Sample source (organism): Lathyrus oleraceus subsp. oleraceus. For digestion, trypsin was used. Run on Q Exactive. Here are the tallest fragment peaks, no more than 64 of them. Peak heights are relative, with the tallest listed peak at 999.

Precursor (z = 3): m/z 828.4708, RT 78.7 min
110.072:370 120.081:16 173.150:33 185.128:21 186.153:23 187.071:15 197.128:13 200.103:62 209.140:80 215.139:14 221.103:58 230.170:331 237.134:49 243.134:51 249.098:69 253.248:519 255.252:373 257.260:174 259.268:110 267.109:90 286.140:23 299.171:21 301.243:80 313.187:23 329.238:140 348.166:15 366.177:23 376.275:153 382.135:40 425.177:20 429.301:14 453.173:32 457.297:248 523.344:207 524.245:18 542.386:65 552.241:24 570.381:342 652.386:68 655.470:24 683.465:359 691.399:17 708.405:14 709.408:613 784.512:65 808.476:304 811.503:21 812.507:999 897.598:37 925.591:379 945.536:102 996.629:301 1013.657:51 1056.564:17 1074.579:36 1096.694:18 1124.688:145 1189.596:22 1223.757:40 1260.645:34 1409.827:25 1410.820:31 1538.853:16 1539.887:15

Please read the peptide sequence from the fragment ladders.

The neutral mass of the precursor (m/z 828.4708, 3+) is 2482.391 Da.

y series read C-terminus first; origin at water plus a proton (19.018):
y1 376.275: +357.257 = K(+229.16)
y2 523.344: +147.069 = F
y3 652.386: +129.042 = E
y4 709.408: +57.022 = G
y5 808.476: +99.068 = V
y6 945.536: +137.060 = H
y7 1074.579: +129.043 = E
y8 1189.596: +115.017 = D
y9 1260.645: +71.049 = A
MH+ exceeds the last y ion by 1222.75, corresponding to residues not identified by this step

b ladder, starting at 1.007 for a proton, read from the N-terminus:
b1 329.238: +328.231 = V with the terminal +229.16
b2 457.297: +128.059 = Q
b3 570.381: +113.084 = L/I
b4 683.465: +113.084 = L/I
b5 812.507: +129.042 = E
b6 925.591: +113.084 = L/I
b7 996.629: +71.038 = A
b8 1124.688: +128.059 = Q
b9 1223.757: +99.069 = V
b(n) 1409.827: +186.070 = possibly W, or A + D, or E + G
b(n) 1538.853: +129.026 = E

The sequence assigned to this spectrum is [TMT6plex]-VQLLEIAQVADEHVGEFK[TMT6plex], and its computed mass is 2482.384 Da. Telling L from I takes more than these masses.

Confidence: confident
Interpreted peaks:
mz,ion
110.072,immonium H
120.081,immonium F
185.128,internal IA
187.071,internal AD
200.103,internal AQ
209.140,internal HV-CO
215.139,internal LE-CO
230.170,cleaved tag
237.134,internal HV
243.134,internal LE
249.098,internal EH-H2O
267.109,internal EH
286.140,internal VAD
299.171,internal AQV
301.243,a1
313.187,internal IAQ
329.238,b1
348.166,internal EHV-H2O
366.177,internal EHV
376.275,y1
382.135,internal DEH
429.301,a2
453.173,internal ADEH
457.297,b2
523.344,y2
542.386,a3
570.381,b3
652.386,y3
655.470,a4
683.465,b4
691.399,y4-H2O
709.408,y4
784.512,a5
808.476,y5
812.507,b5
897.598,a6
925.591,b6
945.536,y6
996.629,b7
1056.564,y7-H2O
1074.579,y7
1096.694,a8
1124.688,b8
1189.596,y8
1223.757,b9
1260.645,y9
1409.827,b11
1410.820,b11 13C
1538.853,b12